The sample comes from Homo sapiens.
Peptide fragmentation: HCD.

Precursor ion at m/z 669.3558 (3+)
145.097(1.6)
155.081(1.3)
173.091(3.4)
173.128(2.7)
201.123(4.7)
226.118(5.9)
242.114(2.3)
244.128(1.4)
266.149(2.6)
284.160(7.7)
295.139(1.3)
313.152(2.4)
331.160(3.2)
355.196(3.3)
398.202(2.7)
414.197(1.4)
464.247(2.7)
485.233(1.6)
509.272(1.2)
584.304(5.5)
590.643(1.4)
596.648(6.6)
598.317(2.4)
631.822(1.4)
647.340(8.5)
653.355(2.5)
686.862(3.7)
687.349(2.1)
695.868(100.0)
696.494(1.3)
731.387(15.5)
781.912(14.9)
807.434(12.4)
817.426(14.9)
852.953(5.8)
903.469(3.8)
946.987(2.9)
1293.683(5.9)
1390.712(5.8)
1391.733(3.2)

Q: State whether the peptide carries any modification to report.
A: None.

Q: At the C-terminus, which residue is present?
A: Residue: lysine (K).

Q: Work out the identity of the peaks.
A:
m/z 653.355: y6
m/z 807.434: y8 +PG
m/z 1293.683: y13
m/z 647.340: y13++
m/z 1390.712: y14 +P
m/z 695.868: y14++
m/z 731.387: y15++ +A
m/z 781.912: y16++ +T
m/z 817.426: y17++ +A
m/z 852.953: y18++ +A
m/z 903.469: y19++ +T
m/z 946.987: y20++ +S
m/z 201.123: b2 +LS
m/z 173.091: y3-NH3++
m/z 686.862: y14-H2O++
m/z 687.349: y14-NH3++
m/z 284.160: b3-H2O
m/z 355.196: b4-H2O
m/z 598.317: b7-H2O
m/z 173.128: a2
m/z 155.081: int PG
m/z 226.118: int PQ
m/z 244.128: int TAA
m/z 266.149: int APP
m/z 295.139: int PQS-H2O
m/z 313.152: int PQS
m/z 331.160: int STAA
m/z 584.304: int PPSSSK

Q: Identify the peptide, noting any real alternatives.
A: LSTAATAPPSSSKPGPPPQSK
Estimated confidence: very high, 99%

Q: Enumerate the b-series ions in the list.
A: b2.

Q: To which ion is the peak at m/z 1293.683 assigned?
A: m/z 1293.683, ion y13, the last 13 residues (PSSSKPGPPPQSK), charge 1+.